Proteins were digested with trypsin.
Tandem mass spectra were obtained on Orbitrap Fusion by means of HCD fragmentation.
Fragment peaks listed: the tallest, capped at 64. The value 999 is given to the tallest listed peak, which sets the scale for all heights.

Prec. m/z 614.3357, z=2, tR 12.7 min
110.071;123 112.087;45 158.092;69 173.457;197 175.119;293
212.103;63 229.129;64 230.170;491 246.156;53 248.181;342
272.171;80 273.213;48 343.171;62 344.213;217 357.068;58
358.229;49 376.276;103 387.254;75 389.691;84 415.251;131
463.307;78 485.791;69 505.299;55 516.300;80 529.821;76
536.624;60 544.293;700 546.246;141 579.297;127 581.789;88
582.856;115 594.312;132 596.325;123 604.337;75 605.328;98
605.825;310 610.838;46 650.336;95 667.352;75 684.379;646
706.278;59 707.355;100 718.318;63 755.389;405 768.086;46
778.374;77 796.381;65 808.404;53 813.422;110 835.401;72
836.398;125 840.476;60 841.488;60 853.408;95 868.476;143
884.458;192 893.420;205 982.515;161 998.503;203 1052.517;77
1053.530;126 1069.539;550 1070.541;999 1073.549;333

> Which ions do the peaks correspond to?
175.12 y1 +R; 246.16 y2 +A; 684.38 y6; 813.42 y7 +E; 884.46 y8 +A; 344.21 b1 +[TMT6plex]-N; 415.25 b2 +A; 544.29 b3 +E; 755.39 b5 +PN; 868.48 b6 +I; 982.52 b7 +N; 158.09 y1-NH3; 229.13 y2-NH3; 343.17 y3-NH3; 667.35 y6-NH3; 387.25 a2; 516.30 a3; 840.48 a6; 605.33 prec-H2O^2+; 605.83 prec-NH3^2+; 112.09 imm. R-NH3; 230.17 cleaved tag

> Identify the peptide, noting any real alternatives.
[TMT6plex]-NAEPNINAR (99%)

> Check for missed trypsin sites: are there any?
There are none.

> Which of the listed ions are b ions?
b1, b2, b3, b5, b6 and b7.

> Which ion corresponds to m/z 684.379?
m/z 684.379 is due to y6, that is, the last 6 residues (PNINAR), charge 1+.